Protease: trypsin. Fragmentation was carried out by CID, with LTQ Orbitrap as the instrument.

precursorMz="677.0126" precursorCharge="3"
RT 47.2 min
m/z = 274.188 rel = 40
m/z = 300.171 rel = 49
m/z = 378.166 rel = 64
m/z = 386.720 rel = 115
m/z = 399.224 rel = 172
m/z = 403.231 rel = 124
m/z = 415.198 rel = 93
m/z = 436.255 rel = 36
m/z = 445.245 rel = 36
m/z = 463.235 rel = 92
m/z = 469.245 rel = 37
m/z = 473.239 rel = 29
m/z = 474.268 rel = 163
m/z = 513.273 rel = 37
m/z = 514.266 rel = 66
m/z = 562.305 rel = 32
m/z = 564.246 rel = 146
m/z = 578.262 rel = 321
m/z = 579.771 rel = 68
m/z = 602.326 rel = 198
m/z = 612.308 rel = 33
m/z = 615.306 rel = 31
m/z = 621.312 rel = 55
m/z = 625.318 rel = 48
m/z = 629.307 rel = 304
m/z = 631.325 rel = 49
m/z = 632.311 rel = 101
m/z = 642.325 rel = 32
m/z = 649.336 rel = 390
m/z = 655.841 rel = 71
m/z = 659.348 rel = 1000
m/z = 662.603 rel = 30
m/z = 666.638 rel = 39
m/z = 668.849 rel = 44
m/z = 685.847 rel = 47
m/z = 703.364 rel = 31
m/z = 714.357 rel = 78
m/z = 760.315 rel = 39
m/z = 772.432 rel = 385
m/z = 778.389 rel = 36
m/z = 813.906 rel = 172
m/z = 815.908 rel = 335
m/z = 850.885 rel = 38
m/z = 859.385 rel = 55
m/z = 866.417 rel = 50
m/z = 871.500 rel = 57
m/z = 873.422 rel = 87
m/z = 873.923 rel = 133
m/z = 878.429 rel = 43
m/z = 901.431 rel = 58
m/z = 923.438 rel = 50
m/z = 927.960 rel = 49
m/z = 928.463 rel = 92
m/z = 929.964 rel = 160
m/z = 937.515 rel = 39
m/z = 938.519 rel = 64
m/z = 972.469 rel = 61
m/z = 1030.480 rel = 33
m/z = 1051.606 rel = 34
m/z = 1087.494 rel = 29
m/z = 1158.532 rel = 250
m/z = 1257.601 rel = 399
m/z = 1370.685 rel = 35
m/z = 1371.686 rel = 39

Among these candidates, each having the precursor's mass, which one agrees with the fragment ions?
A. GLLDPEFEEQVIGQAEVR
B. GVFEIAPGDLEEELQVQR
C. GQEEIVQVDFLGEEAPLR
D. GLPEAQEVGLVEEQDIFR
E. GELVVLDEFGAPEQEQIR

Answer: A

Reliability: 0.99
Peak labels:
659.348 → y6
1257.601 → b11
772.432 → y7
815.908 → y14²⁺
1158.532 → b10
602.326 → y5
399.224 → b4
474.268 → y4
929.964 → y16²⁺
873.923 → y15²⁺ 13C
403.231 → y3
386.720 → y7²⁺
873.422 → y15²⁺
901.431 → b8
871.500 → y8
625.318 → b6
274.188 → y2
1371.686 → b12 13C
760.315 → int. PEFEEQ
436.255 → y8²⁺
1370.685 → b12
1030.480 → b9
642.325 → y6-NH3